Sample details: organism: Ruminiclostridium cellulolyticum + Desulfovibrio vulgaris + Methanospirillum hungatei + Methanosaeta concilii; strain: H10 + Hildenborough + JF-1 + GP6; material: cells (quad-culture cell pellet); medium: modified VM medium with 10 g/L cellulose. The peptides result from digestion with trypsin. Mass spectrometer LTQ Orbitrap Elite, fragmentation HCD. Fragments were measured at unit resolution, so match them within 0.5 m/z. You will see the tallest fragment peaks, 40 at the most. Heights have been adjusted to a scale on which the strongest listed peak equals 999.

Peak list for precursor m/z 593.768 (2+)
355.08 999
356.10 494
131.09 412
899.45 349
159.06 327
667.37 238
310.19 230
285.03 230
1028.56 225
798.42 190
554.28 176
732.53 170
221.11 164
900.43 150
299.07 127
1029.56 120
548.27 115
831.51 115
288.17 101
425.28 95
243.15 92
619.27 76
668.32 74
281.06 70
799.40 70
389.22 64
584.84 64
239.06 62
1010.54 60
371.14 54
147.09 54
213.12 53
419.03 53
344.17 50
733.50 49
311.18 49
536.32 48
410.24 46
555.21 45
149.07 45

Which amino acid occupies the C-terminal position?
K, that is, lysine.

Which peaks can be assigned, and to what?
131.09 = a2; 147.09 = y1; 159.06 = b2; 288.17 = b3; 310.19 = y2; 371.14 = b4-H2O; 389.22 = b4; 425.28 = y3; 536.32 = y4-H2O; 554.28 = y4; 555.21 = y4 isotope; 584.84 = prec-H2O^2; 667.37 = y5; 668.32 = y5 isotope; 798.42 = y6; 799.40 = y6 isotope; 899.45 = y7; 900.43 = y7 isotope; 1010.54 = y8-H2O; 1028.56 = y8; 1029.56 = y8 isotope

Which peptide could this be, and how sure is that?
#1 SAETMIEDYK [confident, 99%]

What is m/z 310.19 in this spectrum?
For m/z 310.19, the assignment is y2: the last 2 residues (YK), charge 1+.

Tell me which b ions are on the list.
b2, b3 and b4.

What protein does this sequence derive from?
Propeptide PepSY amd peptidase M4 (Ccel_1339, B8I195, Ruminiclostridium cellulolyticum), residues 497 to 506.